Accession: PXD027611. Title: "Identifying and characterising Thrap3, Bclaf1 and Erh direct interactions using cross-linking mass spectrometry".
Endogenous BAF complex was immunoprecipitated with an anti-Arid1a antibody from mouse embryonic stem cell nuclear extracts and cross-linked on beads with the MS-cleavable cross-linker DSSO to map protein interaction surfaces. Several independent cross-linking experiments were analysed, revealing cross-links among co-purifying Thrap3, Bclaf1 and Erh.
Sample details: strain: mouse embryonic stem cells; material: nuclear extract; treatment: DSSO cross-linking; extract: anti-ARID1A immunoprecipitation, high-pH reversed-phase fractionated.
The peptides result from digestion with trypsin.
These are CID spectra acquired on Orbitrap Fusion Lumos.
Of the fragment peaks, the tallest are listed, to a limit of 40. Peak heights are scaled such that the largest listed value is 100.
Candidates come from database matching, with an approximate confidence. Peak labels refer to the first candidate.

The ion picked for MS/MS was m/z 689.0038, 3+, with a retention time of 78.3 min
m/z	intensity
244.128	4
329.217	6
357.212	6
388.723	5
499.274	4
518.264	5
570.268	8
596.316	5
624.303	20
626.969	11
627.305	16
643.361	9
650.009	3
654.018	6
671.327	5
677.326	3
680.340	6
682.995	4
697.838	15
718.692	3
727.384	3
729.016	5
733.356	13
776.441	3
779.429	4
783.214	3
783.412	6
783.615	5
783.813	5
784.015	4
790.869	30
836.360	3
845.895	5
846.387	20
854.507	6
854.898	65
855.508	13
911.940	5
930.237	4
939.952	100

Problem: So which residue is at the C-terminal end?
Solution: Arginine, written R.

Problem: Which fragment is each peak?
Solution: 776.441 y6 | 388.723 y6²⁺ | 518.264 y9²⁺ | 624.303 y11²⁺ | 697.838 y12²⁺ | 733.356 y13²⁺ | 790.869 y14²⁺ | 854.898 y15²⁺ | 939.952 y17²⁺ | 626.969 y17³⁺ | 244.128 b3 | 357.212 b4 | 845.895 y15-H2O²⁺ | 846.387 y15-NH3²⁺ | 329.217 a4 | 682.995 precursor-H2O³⁺ | 627.305 y17³⁺ M+1

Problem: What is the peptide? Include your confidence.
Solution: SVGIQDAFPDGSDPTFQKR (0.99)